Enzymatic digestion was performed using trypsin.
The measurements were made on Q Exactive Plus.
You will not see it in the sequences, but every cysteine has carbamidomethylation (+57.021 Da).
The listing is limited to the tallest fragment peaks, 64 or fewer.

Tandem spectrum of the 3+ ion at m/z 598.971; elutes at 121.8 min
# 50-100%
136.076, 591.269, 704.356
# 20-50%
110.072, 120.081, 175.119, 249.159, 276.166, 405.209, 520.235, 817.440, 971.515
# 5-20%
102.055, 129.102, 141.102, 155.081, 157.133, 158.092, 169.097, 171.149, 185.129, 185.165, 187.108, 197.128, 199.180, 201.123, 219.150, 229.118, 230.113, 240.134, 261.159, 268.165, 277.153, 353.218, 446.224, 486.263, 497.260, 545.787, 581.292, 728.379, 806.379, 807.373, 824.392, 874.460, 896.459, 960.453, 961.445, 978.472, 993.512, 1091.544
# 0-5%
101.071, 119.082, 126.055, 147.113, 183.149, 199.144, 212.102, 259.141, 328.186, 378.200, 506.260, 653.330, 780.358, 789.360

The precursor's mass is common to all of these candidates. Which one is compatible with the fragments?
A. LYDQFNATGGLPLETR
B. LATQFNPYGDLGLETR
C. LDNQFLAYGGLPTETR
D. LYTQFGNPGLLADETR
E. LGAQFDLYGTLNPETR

Best fit: D

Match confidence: 0.99
Labelled peaks: Q immonium at 101.071, E immonium at 102.055, F immonium at 120.081, Y immonium at 136.076, PG internal at 155.081, LA-CO internal at 157.133, y1-NH3 at 158.092, y1 at 175.119, LA internal at 185.129, NP internal at 212.102, TQ internal at 230.113, a2 at 249.159, b2-H2O at 259.141, PGL internal at 268.165, y2 at 276.166, b2 at 277.153, b3 at 378.200, y3 at 405.209, y9^2 at 486.263, b4 at 506.260, y4 at 520.235, y5 at 591.269, b5 at 653.330, y6 at 704.356, b7-H2O at 806.379, b7-NH3 at 807.373, y7 at 817.440, b7 at 824.392, y8 at 874.460, b9-H2O at 960.453, b9-NH3 at 961.445, y9 at 971.515, b9 at 978.472, b10 at 1091.544